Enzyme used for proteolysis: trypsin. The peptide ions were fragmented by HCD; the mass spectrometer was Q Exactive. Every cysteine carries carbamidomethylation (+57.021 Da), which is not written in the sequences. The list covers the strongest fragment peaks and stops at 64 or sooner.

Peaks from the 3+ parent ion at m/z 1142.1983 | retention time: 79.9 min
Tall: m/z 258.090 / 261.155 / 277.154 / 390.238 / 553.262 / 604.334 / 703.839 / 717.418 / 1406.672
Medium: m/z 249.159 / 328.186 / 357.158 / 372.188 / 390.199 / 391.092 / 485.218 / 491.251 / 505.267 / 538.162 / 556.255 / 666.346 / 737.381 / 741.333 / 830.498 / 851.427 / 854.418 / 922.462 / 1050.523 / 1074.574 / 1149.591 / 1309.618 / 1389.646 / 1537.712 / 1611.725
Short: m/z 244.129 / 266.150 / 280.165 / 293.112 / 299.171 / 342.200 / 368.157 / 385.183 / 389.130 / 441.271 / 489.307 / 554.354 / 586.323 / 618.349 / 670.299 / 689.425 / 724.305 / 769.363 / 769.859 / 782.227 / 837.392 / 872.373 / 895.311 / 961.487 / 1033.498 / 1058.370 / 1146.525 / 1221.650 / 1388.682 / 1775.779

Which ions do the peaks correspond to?
244.129 -> y2-NH3; 249.159 -> a2; 258.090 -> int. PC; 261.155 -> y2; 277.154 -> b2; 293.112 -> int. YE; 299.171 -> int. VQA; 328.186 -> int. IVD; 342.200 -> int. DII; 357.158 -> int. PCV; 372.188 -> y3-H2O; 385.183 -> int. QANA; 389.130 -> int. MPC; 390.199 -> y3; 390.238 -> b3; 391.092 -> int. CDD; 441.271 -> int. IVDI; 485.218 -> int. PCVQ; 489.307 -> b4; 491.251 -> int. YIVD; 538.162 -> int. FCDD; 553.262 -> y4; 556.255 -> int. PCVQA; 586.323 -> b5-H2O; 604.334 -> b5; 666.346 -> y5; 670.299 -> int. PCVQAN; 689.425 -> a6; 703.839 -> y12 2+; 717.418 -> b6; 737.381 -> y6; 769.363 -> y13 2+; 769.859 -> y13 2+ M+1; 830.498 -> b7; 851.427 -> y7; 922.462 -> y8; 1033.498 -> y9-NH3; 1050.523 -> y9; 1074.574 -> b9; 1149.591 -> y10; 1221.650 -> b10; 1309.618 -> y11; 1389.646 -> y12-NH3; 1406.672 -> y12; 1537.712 -> y13; 1611.725 -> b13

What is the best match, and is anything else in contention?
LYIVDIIDEFCDDYIMPCVQANAIYENK (firm, 99%)

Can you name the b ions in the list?
b2, b3, b4, b5, b6, b7, b9, b10 and b13.

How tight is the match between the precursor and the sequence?
The calculated m/z comes out at 1142.1977, for an error of +0.5 ppm.

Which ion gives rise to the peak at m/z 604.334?
Identity of m/z 604.334: b5 - the first 5 residues (LYIVD), charge 1+.

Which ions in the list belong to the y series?
y2, y3, y4, y5, y6, y7, y8, y9, y10, y11, y12 and y13.